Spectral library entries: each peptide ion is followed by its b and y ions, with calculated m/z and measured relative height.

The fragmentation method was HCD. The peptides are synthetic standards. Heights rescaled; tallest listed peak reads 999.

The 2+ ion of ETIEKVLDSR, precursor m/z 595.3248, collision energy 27
175.1190: 11 = y1;
231.0975: 80 = b2;
262.1510: 999 = y2;
344.1816: 34 = b3;
359.2163: 34 = y6++;
377.1779: 69 = y3;
423.7376: 34 = y7++;
473.2242: 69 = b4;
480.2797: 161 = y8++;
490.2620: 172 = y4;
530.8035: 115 = y9++;
589.3304: 287 = y5;
601.3192: 34 = b5;
700.3876: 103 = b6;
717.4254: 230 = y6;
813.4716: 34 = b7;
846.4680: 241 = y7;
928.4986: 379 = b8;
959.5520: 69 = y8

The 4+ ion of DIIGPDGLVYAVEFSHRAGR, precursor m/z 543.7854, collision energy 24
229.1183: 300 = b2;
342.2024: 60 = b3;
399.2238: 20 = b4;
415.7226: 20 = y7++;
431.5547: 50 = y11+++;
480.2439: 30 = y8++;
529.7781: 100 = y9++;
565.2967: 150 = y10++;
591.9725: 609 = y16+++;
610.9797: 919 = y17+++;
611.3035: 999 = b6;
646.8284: 360 = y11++;
648.6744: 569 = y18+++;
696.3625: 230 = y12++;
752.9046: 40 = y13++;
781.4091: 140 = b8;
838.9288: 100 = y15++;
887.4552: 40 = y16++;
915.9659: 140 = y17++

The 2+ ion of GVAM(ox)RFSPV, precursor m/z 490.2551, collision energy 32
118.0863: 30 = y1;
157.0972: 200 = b2;
215.1390: 999 = y2;
228.1343: 50 = b3;
302.1711: 60 = y3;
339.6732: 20 = b6++;
375.1697: 20 = b4;
383.1892: 10 = b7++;
412.2102: 20 = y7++;
431.7156: 30 = b8++;
531.2708: 60 = b5;
605.3406: 70 = y5;
678.3392: 70 = b6;
752.3760: 100 = y6;
765.3712: 450 = b7;
823.4131: 410 = y7

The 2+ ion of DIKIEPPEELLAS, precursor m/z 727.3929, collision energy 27
106.0499: 40 = y1;
177.0870: 190 = y2;
229.1183: 80 = b2;
290.1711: 100 = y3;
357.2133: 60 = b3;
397.2263: 30 = b7++;
403.2551: 30 = y4;
461.7477: 90 = b8++;
470.2973: 110 = b4;
526.2689: 869 = b9++;
532.2977: 10 = y5;
582.8110: 999 = b10++;
599.3399: 869 = b5;
639.3530: 440 = b11++;
674.8716: 370 = b12++;
696.3926: 80 = b6;
758.3931: 40 = y7;
793.4454: 20 = b7;
855.4458: 639 = y8;
922.4880: 120 = b8;
984.4884: 10 = y9;
1051.5306: 719 = b9;
1097.5725: 10 = y10;
1164.6146: 599 = b10;
1225.6675: 20 = y11;
1277.6987: 110 = b11

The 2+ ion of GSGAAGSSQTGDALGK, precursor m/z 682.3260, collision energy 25
147.1128: 40 = y1;
202.0822: 90 = b3;
204.1343: 310 = y2;
273.1194: 320 = b4;
317.2183: 90 = y3;
344.1565: 330 = b5;
388.2554: 90 = y4;
401.1779: 60 = b6;
488.2100: 40 = b7;
503.2824: 20 = y5;
546.2700: 130 = y12++;
560.3038: 110 = y6;
581.7886: 90 = y13++;
610.2993: 110 = y14++;
653.8153: 40 = y15++;
661.3515: 220 = y7;
703.3005: 50 = b9;
789.4101: 130 = y8;
804.3483: 30 = b10;
876.4421: 340 = y9;
963.4742: 310 = y10;
976.3967: 40 = b12;
1020.4956: 999 = y11;
1047.4337: 30 = b13;
1091.5327: 529 = y12;
1160.5178: 100 = b14;
1217.5393: 30 = b15

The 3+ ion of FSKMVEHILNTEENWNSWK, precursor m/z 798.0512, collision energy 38
147.1128: 569 = y1;
235.1077: 210 = b2;
333.1921: 440 = y2;
363.2027: 60 = b3;
420.2242: 380 = y3;
430.2102: 999 = b7++;
494.2432: 250 = b4;
534.2671: 500 = y4;
593.3116: 110 = b5;
720.3464: 260 = y5;
722.3542: 470 = b6;
834.3893: 390 = y6;
859.4131: 769 = b7;
963.4319: 420 = y7;
972.4971: 110 = b8;
1092.4745: 300 = y8;
1193.5222: 220 = y9;
1307.5651: 330 = y10;
1420.6492: 210 = y11

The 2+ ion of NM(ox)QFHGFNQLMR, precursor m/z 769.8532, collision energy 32
175.1190: 230 = y1;
262.0856: 280 = b2;
306.1594: 60 = y2;
390.1442: 150 = b3;
501.7505: 260 = y8++;
537.2126: 80 = b4;
560.7351: 50 = b9++;
575.2847: 50 = y9++;
639.3140: 150 = y10++;
661.3450: 140 = y5;
674.2715: 50 = b5;
712.8317: 90 = y11++;
808.4134: 130 = y6;
865.4349: 999 = y7;
992.4043: 40 = b8;
1002.4938: 819 = y8;
1120.4629: 40 = b9;
1149.5623: 450 = y9;
1277.6207: 180 = y10

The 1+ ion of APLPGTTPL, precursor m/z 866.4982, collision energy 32
169.0972: 160 = b2;
229.1547: 390 = y2;
282.1812: 100 = b3;
330.2024: 130 = y3;
379.2340: 50 = b4;
436.2554: 40 = b5;
537.3031: 60 = b6;
585.3243: 999 = y6;
638.3508: 120 = b7;
698.4083: 50 = y7;
795.4611: 20 = y8

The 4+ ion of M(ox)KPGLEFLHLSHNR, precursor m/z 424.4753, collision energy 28
175.1190: 90 = y1;
213.6140: 40 = y3++;
255.1368: 70 = y6+++;
257.1300: 40 = y4++;
272.1516: 20 = b5++;
276.1376: 60 = b2;
289.1619: 120 = y2;
292.8315: 70 = y7+++;
313.6721: 110 = y5++;
336.6729: 40 = b6++;
341.8543: 170 = y8+++;
373.1904: 60 = b3;
382.2015: 999 = y6++;
384.8685: 20 = y9+++;
410.2071: 10 = b7++;
422.5632: 30 = y10+++;
423.8935: 60 = b11+++;
426.2208: 140 = y3;
430.2119: 150 = b4;
438.7436: 440 = y7++;
466.7491: 20 = b8++;
473.9212: 649 = y12+++;
512.2778: 839 = y8++;
513.2528: 589 = y4;
516.6196: 80 = y13+++;
535.2786: 70 = b9++;
543.2960: 120 = b5;
576.7991: 470 = y9++;
626.3369: 450 = y5;
633.3411: 90 = y10++;
661.8518: 230 = y11++;
672.3385: 70 = b6;
710.3782: 80 = y12++;
763.3958: 150 = y6;
819.4069: 20 = b7;
876.4799: 20 = y7;
932.4910: 10 = b8

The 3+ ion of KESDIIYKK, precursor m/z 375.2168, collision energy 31
147.1128: 260 = y1;
258.1448: 140 = b2;
275.2078: 619 = y2;
276.1812: 80 = y4++;
345.1768: 120 = b3;
438.2711: 999 = y3;
460.2038: 939 = b4;
551.3552: 460 = y4;
573.2878: 320 = b5;
664.4392: 60 = y5;
779.4662: 40 = y6

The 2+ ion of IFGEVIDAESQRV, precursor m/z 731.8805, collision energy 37
261.1598: 480 = b2;
274.1874: 70 = y2;
318.1812: 380 = b3;
447.2238: 190 = b4;
489.2780: 380 = y4;
546.2922: 40 = b5;
618.3206: 160 = y5;
689.3577: 999 = y6;
804.3846: 789 = y7;
917.4687: 939 = y8;
1016.5371: 450 = y9;
1145.5797: 90 = y10;
1202.6012: 729 = y11;
1349.6696: 140 = y12